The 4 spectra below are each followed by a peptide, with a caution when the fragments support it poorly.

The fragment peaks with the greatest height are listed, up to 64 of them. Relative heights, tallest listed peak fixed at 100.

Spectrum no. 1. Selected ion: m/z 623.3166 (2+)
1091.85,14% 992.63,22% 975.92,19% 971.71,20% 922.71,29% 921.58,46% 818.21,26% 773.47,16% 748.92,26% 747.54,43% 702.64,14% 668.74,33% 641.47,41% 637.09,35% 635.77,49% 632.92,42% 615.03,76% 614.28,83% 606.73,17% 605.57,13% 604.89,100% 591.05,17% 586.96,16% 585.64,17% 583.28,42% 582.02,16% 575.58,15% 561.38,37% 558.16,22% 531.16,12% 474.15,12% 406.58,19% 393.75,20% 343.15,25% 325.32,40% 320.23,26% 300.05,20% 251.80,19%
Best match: PGVAC[+71.0371]SVSQAQK [90%]
Protein match: Large ribosomal subunit protein uL6 (RPL9, P32969)
Peak annotations: {"325.32": "b4", "561.38": "y5", "614.28": "prec-H2O(2+)", "747.54": "y7", "921.58": "y8", "922.71": "y8 iso1", "971.71": "b10", "992.63": "y9"}

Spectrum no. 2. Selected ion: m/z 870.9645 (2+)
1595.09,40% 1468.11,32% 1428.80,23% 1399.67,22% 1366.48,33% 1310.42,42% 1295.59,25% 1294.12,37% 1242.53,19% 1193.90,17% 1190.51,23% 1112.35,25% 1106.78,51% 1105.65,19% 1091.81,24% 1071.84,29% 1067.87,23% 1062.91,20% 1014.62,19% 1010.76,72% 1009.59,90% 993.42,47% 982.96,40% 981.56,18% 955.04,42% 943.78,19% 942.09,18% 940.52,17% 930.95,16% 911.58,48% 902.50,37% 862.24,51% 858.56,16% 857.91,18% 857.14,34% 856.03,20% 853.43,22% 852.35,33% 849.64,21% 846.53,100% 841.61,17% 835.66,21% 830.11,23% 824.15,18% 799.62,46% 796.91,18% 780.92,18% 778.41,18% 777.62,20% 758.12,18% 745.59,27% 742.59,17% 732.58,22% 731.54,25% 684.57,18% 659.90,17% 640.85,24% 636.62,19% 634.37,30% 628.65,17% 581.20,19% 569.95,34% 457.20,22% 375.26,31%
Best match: unassigned

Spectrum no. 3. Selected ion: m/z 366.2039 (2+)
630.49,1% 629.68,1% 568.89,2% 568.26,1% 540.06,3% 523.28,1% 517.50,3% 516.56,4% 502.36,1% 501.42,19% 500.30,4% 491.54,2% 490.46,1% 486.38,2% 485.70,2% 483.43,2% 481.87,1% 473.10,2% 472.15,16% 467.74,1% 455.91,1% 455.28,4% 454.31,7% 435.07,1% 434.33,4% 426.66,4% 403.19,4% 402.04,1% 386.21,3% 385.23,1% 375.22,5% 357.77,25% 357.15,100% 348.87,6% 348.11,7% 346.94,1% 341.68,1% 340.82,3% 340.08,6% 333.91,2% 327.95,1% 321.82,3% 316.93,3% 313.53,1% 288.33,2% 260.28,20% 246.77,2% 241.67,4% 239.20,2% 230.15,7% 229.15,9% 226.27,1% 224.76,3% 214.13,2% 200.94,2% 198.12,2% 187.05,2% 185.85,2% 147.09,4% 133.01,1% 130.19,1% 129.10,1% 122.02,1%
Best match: TSAPDLK [55%]
Peak annotations: {"147.09": "y1", "260.28": "y2 or b3", "375.22": "y3", "472.15": "b5 or y4"}

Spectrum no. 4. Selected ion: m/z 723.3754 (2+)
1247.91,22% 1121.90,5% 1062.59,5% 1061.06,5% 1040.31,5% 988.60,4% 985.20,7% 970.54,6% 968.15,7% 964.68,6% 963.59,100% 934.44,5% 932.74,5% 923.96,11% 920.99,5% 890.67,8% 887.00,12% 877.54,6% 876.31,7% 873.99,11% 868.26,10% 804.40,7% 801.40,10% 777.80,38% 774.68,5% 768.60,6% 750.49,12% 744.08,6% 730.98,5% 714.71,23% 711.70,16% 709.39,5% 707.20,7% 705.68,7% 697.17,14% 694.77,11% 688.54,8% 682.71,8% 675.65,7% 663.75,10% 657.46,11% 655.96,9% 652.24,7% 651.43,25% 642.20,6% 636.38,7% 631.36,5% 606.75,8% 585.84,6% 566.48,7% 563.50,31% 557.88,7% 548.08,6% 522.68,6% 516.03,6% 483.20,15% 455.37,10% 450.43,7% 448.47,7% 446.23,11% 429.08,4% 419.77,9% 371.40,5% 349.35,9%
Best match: PTANVSVVDLTC[+71.0371]R [90%]
Protein match: Glyceraldehyde-3-phosphate dehydrogenase (GAPDH, P04406)
Peak annotations: {"349.35": "y2", "450.43": "y3", "455.37": "a5", "483.20": "b5", "563.50": "y4", "651.43": "b7-H2O", "652.24": "b7-H2O iso1", "714.71": "prec-H2O(2+)", "750.49": "b8-H2O", "768.60": "b8", "777.80": "y6", "963.59": "y8", "964.68": "y8 iso1", "1062.59": "y9", "1247.91": "y11"}

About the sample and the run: Origin (species): Homo sapiens. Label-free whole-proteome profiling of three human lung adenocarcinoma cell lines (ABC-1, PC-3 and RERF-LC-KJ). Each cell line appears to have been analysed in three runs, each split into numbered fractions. Protease used: trypsin. The peptide ions were fragmented by CID; the mass spectrometer was LTQ Orbitrap. Fragment tolerance: 0.5 m/z.